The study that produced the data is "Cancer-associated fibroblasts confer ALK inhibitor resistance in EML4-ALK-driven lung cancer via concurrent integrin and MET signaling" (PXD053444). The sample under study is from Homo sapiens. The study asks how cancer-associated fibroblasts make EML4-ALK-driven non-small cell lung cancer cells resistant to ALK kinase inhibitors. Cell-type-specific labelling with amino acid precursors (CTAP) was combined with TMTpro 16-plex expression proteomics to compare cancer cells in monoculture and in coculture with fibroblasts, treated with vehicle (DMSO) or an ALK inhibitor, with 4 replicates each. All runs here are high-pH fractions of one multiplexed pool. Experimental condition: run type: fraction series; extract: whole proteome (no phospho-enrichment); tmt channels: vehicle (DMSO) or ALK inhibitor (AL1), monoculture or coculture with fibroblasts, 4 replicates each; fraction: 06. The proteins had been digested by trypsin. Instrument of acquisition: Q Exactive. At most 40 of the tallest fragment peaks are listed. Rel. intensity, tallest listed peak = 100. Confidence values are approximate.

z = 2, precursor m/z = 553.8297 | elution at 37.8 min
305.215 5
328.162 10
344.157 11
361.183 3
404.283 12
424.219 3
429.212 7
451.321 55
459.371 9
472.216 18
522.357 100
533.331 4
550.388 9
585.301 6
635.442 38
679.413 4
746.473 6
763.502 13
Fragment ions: y1 +K(+304.21) 451.321, y2 +A 522.357, y3 +I 635.442, b4 472.216, b5 +I 585.301, whole tag 305.215
Leading candidate: (+42.01)-MGQLIAK(+304.21) (prob. 65%); (+42.01)-MGLQIAK(+304.21) (prob. 20%); another sequence or form (prob. 15%)